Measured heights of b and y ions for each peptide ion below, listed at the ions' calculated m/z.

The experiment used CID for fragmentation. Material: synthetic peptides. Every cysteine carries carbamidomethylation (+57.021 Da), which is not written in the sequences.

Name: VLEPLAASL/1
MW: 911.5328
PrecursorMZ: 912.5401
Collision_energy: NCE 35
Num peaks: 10
361.208 2 y4+
439.255 12 b4+
474.292 1 y5+
552.339 15 b5+
571.345 86 y6+
623.376 45 b6+
694.413 100 b7+
700.388 22 y7+
781.445 58 b8+
813.472 57 y8+

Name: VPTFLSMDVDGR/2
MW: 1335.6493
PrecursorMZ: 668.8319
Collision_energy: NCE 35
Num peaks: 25
197.128 2 b2+
232.140 20 y2+
298.176 5 b3+
346.655 7 y6++
347.167 12 y3+
390.171 2 y7++
445.245 11 b4+
446.236 31 y4+
520.247 5 y9++
558.329 24 b5+
561.263 38 y5+
570.771 4 y10++
619.298 100 y11++
645.361 13 b6+
692.303 29 y6+
776.401 7 b7+
779.335 98 y7+
891.428 25 b8+
892.419 59 y8+
990.496 9 b9+
1039.488 24 y9+
1105.523 23 b10+
1140.535 28 y10+
1162.545 2 b11+
1237.588 3 y11+

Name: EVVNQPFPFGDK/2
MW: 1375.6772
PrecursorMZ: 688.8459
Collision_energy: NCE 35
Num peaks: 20
229.118 4 b2+
319.161 6 y3+
328.187 3 b3+
442.230 3 b4+
466.230 2 y4+
468.235 2 y8++
525.256 13 y9++
563.282 44 y5+
570.288 21 b5+
574.790 26 y10++
624.325 2 y11++
667.341 2 b6+
710.351 4 y6+
807.404 100 y7+
814.409 12 b7+
935.462 11 y8+
1049.505 20 y9+
1058.531 3 b9+
1148.573 9 y10+
1230.579 2 b11+

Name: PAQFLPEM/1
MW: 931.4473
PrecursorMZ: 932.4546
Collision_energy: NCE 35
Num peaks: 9
297.156 18 b3+
376.154 7 y3+
444.224 22 b4+
489.238 5 y4+
557.308 100 b5+
636.306 2 y5+
654.361 5 b6+
764.365 3 y6+
783.404 13 b7+

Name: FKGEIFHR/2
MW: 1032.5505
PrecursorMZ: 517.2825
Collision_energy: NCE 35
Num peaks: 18
175.119 4 y1+
231.621 6 b4++
276.171 16 b2+
286.669 2 y4++
312.178 5 y2+
333.192 4 b3+
379.701 2 y6++
430.227 2 b7++
443.748 15 y7++
459.246 28 y3+
462.235 5 b4+
572.330 13 y4+
575.319 5 b5+
701.373 5 y5+
722.387 4 b6+
758.394 100 y6+
859.446 10 b7+
886.489 6 y7+

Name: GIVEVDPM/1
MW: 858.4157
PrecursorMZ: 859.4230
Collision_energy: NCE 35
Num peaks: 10
247.111 3 y2+
270.181 3 b3+
362.138 4 y3+
399.224 17 b4+
461.206 2 y4+
498.292 35 b5+
590.249 6 y5+
613.319 100 b6+
689.317 7 y6+
710.372 11 b7+

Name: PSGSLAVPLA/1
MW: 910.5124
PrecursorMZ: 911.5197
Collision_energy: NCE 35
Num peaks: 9
300.192 1 y3+
329.146 3 b4+
399.260 2 y4+
442.230 4 b5+
513.267 23 b6+
612.335 100 b7+
709.388 2 b8+
727.435 2 y8+
822.472 11 b9+

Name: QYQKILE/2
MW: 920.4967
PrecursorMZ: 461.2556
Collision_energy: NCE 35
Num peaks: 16
148.060 100 y1+
261.145 96 y2+
274.645 13 b4++
292.129 20 b2+
315.695 11 y5++
331.187 4 b5++
374.229 58 y3+
387.729 47 b6++
397.226 11 y6++
420.188 9 b3+
502.324 84 y4+
548.283 4 b4+
630.382 42 y5+
661.367 29 b5+
774.451 62 b6+
793.445 4 y6+

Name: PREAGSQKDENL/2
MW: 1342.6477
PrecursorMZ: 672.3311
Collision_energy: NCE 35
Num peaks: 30
246.145 9 y2+
254.161 6 b2+
299.651 2 b6++
363.680 2 b7++
373.688 2 y6++
375.187 4 y3+
383.204 7 b3+
417.204 2 y7++
427.728 5 b8++
445.714 2 y8++
454.241 13 b4+
485.241 40 b9++
490.214 2 y4+
511.262 9 b5+
545.754 2 y10++
549.762 61 b10++
598.294 32 b6+
606.784 100 b11++
618.309 19 y5+
623.805 49 y11++
726.353 35 b7+
746.368 2 y6+
833.400 4 y7+
854.448 57 b8+
890.421 9 y8+
961.458 6 y9+
969.475 43 b9+
1090.501 7 y10+
1098.517 9 b10+
1212.560 1 b11+

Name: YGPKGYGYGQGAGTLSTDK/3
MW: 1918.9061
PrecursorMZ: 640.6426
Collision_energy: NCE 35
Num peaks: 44
221.092 1 b2+
225.613 2 y4++
262.140 3 y2+
318.145 1 b3+
363.187 5 y3+
396.709 2 y8++
425.219 8 y9++
443.708 4 b8++
446.240 2 b4+
450.219 25 y4+
472.219 23 b9++
489.249 7 y10++
503.261 6 b5+
517.759 14 y11++
536.248 25 b10++
563.304 20 y5+
564.759 17 b11++
599.291 6 y12++
600.278 46 b12++
627.802 19 y13++
628.788 84 b13++
664.351 17 y6+
666.325 21 b6+
679.312 7 b14++
709.333 4 y14++
721.373 100 y7+
723.346 13 b7+
735.854 15 b15++
737.844 4 y15++
779.370 7 b16++
792.410 23 y8+
801.892 1 y16++
829.894 7 b17++
849.431 62 y9+
850.418 20 y17++
878.929 3 y18++
886.409 24 b8+
887.408 26 b18++
943.431 15 b9+
977.490 4 y10+
1034.511 5 y11+
1071.489 20 b10+
1128.511 2 b11+
1199.548 1 b12+

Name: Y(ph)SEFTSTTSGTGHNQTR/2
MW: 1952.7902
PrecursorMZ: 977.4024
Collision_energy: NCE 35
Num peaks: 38
276.167 1 y2+
331.069 8 b2+
404.225 7 y3+
460.112 13 b3+
518.268 42 y4+
529.752 10 y10++
580.276 9 y11++
607.180 13 b4+
623.792 4 y12++
655.327 39 y5+
674.316 54 y13++
708.228 10 b5+
712.349 74 y6+
718.772 1 b13++
747.850 71 y14++
775.793 3 b14++
795.260 15 b6+
812.372 42 y15++
813.396 26 y7+
855.888 17 y16++
870.418 88 y8+
890.346 2 b16++
896.307 28 b7+
957.450 94 y9+
997.355 3 b8+
1058.497 100 y10+
1084.387 4 b9+
1141.409 6 b10+
1159.545 61 y11+
1242.456 2 b11+
1246.577 80 y12+
1299.478 3 b12+
1347.625 37 y13+
1436.537 31 b13+
1494.693 12 y14+
1550.579 17 b14+
1678.638 16 b15+
1779.686 3 b16+

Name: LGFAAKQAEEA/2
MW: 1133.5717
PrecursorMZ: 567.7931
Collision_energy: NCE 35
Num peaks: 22
219.098 6 y2+
318.181 7 b3+
348.140 6 y3+
389.218 10 b4+
394.227 1 b8++
409.206 1 y8++
419.177 3 y4+
458.748 7 b9++
460.255 12 b5+
482.740 34 y9++
511.251 2 y10++
523.269 100 b10++
547.236 6 y5+
588.350 3 b6+
675.331 13 y6+
716.409 4 b7+
746.368 17 y7+
787.446 23 b8+
817.405 11 y8+
916.489 35 b9+
964.473 3 y9+
1045.531 1 b10+

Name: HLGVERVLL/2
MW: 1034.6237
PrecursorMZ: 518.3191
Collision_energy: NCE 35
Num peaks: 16
251.150 37 b2+
308.172 1 b3+
346.696 2 b6++
396.230 6 b7++
407.240 4 b4+
449.790 2 y8++
452.772 28 b8++
500.355 21 y4+
536.283 2 b5+
629.398 7 y5+
692.384 1 b6+
728.466 5 y6+
785.488 100 y7+
791.452 2 b7+
898.572 20 y8+
904.536 1 b8+

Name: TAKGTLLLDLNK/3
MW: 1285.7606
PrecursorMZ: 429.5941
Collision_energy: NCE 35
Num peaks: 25
147.113 2 y1+
173.092 3 b2+
187.624 1 y3++
230.132 1 b5++
245.137 2 y4++
261.156 3 y2+
286.674 8 b6++
301.187 57 b3+
343.216 63 b7++
358.208 33 b4+
374.240 15 y3+
399.758 56 b8++
414.763 7 y7++
457.271 15 b9++
459.256 3 b5+
465.287 1 y8++
489.267 80 y4+
513.813 7 b10++
557.845 3 y10++
570.835 7 b11++
572.340 53 b6+
593.364 3 y11++
602.351 100 y5+
685.424 54 b7+
715.435 7 y6+